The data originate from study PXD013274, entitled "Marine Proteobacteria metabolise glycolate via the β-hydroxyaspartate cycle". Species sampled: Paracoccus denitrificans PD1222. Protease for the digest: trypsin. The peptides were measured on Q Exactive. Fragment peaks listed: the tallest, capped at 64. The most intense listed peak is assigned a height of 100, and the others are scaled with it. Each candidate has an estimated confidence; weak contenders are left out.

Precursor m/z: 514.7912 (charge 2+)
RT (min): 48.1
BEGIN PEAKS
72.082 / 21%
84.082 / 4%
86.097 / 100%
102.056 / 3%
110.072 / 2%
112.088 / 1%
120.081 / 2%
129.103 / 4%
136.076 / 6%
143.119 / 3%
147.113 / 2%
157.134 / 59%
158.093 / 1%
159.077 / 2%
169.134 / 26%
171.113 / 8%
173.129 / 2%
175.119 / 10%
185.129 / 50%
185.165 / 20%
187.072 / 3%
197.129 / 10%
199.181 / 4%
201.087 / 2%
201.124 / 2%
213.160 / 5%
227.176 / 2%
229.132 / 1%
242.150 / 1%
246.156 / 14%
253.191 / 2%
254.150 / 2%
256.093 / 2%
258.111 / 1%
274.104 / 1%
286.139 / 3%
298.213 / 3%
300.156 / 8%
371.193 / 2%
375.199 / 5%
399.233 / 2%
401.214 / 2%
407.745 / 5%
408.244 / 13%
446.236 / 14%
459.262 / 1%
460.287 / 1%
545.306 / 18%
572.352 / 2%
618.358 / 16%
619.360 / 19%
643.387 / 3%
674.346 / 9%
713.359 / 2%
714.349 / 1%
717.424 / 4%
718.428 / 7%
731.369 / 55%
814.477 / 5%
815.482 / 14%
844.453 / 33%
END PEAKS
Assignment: ALLGEVAEAR
Certainty: confident
Other possibilities: -
PTMs: none | Intensity explained: 70% | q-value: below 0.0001 | Observed mass: 1027.568 Da
Peak annotations: 72.082 -> immonium V, 86.097 -> immonium L/I, 102.056 -> immonium E, 112.088 -> immonium R-NH3, 143.119 -> int LG-CO, 157.134 -> a2, 158.093 -> y1-NH3, 159.077 -> int GE-CO, 171.113 -> int LG, 175.119 -> y1, 185.129 -> b2, 187.072 -> int GE, 199.181 -> int LL-CO, 201.087 -> int AE, 227.176 -> int LL, 229.132 -> y2-NH3, 246.156 -> y2, 286.139 -> int GEV, 298.213 -> b3, 300.156 -> int LGE, 371.193 -> int VAEA, 375.199 -> y3, 446.236 -> y4, 545.306 -> y5, 674.346 -> y6, 713.359 -> y7-H2O, 714.349 -> y7-NH3, 731.369 -> y7, 844.453 -> y8
Further peaks fit a co-eluting peptide: VIPVGTTALR, charge 2, m/z 513.82; its peaks: 213.160 -> b2, 460.287 -> y4, 618.358 -> y6, 717.424 -> y7, 814.477 -> y8